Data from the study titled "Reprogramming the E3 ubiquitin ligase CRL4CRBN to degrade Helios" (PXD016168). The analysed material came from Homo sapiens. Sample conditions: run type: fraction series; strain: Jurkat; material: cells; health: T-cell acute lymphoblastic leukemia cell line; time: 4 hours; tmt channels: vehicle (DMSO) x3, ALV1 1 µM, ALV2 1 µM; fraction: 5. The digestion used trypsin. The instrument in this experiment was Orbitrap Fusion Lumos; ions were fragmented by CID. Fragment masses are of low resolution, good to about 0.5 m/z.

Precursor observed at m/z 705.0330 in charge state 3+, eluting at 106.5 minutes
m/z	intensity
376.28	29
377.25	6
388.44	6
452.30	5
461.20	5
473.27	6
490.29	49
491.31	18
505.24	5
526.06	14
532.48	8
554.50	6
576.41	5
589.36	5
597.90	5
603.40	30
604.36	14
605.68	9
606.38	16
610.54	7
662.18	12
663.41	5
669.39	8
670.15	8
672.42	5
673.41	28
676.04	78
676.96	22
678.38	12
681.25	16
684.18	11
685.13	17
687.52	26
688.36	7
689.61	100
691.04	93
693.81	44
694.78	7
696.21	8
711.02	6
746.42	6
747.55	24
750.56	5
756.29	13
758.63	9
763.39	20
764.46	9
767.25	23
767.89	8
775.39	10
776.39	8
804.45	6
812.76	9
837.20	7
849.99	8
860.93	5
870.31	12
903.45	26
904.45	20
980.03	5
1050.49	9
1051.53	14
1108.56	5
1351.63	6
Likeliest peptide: [TMT6plex]-VM[Oxidation]EGLQFGNEC[Carbamidomethyl]LNK[TMT6plex] (almost certain, 99%)
PTMs: a TMT 6/10/11-plex tag on the N-terminus, oxidation on M2, carbamidomethylation on C11 and a TMT 6/10/11-plex tag on K14 | Mass error: +1.1 ppm | Matched intensity: 38% | Backbone bonds with an ion: 9 of 13 | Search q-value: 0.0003 | Protein's organism: Homo sapiens | Residues the ladder does not order: V1-G4, N9-E10
Fragment annotation:
376.28	29	y1
377.25	6	y1 13C
388.44	6	n/a
452.30	5	n/a
461.20	5	n/a
473.27	6	y2-NH3
490.29	49	y2
491.31	18	y2 13C
505.24	5	n/a
526.06	14	b7^2
532.48	8	y7^2
554.50	6	b8^2
576.41	5	n/a
589.36	5	n/a
597.90	5	n/a
603.40	30	y3
604.36	14	y3 13C
605.68	9	y8^2
606.38	16	n/a
610.54	7	n/a
662.18	12	b4
663.41	5	n/a
669.39	8	n/a
670.15	8	y9^2
672.42	5	n/a
673.41	28	n/a
676.04	78	b10^2
676.96	22	n/a
678.38	12	n/a
681.25	16	n/a
684.18	11	n/a
685.13	17	n/a
687.52	26	n/a
688.36	7	n/a
689.61	100	n/a
691.04	93	n/a
693.81	44	n/a
694.78	7	n/a
696.21	8	n/a
711.02	6	n/a
746.42	6	n/a
747.55	24	n/a
750.56	5	n/a
756.29	13	b11^2
758.63	9	n/a
763.39	20	y4
764.46	9	y4 13C
767.25	23	n/a
767.89	8	n/a
775.39	10	b5
776.39	8	n/a
804.45	6	n/a
812.76	9	b12^2
837.20	7	n/a
849.99	8	n/a
860.93	5	n/a
870.31	12	n/a
903.45	26	b6
904.45	20	n/a
980.03	5	n/a
1050.49	9	b7
1051.53	14	n/a
1108.56	5	n/a
1351.63	6	n/a